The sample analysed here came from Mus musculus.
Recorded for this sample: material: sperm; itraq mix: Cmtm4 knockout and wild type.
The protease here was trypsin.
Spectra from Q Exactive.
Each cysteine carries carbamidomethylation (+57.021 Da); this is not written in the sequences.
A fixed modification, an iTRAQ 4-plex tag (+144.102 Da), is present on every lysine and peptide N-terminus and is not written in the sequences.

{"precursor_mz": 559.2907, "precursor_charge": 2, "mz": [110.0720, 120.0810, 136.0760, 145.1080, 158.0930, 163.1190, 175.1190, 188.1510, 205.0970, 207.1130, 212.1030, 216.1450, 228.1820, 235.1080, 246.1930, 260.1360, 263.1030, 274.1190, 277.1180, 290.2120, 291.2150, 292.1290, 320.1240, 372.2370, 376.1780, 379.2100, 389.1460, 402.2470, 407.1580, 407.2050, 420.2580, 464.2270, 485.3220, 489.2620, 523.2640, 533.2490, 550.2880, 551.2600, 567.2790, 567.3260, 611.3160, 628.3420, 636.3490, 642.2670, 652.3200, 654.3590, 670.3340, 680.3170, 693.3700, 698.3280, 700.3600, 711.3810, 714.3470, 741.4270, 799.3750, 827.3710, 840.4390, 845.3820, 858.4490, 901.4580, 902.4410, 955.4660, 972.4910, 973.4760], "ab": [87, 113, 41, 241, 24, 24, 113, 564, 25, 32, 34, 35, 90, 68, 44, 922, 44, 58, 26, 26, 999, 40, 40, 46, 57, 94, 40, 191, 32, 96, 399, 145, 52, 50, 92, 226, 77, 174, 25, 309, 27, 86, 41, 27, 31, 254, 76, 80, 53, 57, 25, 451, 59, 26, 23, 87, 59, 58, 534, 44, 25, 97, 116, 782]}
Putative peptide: DFGSFEK
Confidence: 99%
Intensity explained: 68%; Backbone bonds with an ion: 6 of 6; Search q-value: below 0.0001; From protein: Superoxide dismutase [Mn], mitochondrial (Sod2, P09671); Residues whose order the peaks leave open: none
Peak annotations:
291.2150  y1
420.2580  y2
567.3260  y3
654.3590  y4
711.3810  y5
858.4490  y6
260.1360  b1
407.2050  b2
464.2270  b3
551.2600  b4
698.3280  b5
827.3710  b6
402.2470  y2-H2O
636.3490  y4-H2O
693.3700  y5-H2O
840.4390  y6-H2O
533.2490  b4-H2O
680.3170  b5-H2O
379.2100  a2
523.2640  a4
670.3340  a5
799.3750  a6
550.2880  p-H2O++
205.0970  int(FG)
207.1130  int(SF-CO)
235.1080  int(SF)
274.1190  int(FGS-H2O)
277.1180  int(FE)
292.1290  int(FGS)
120.0810  immonium F
145.1080  cleaved tag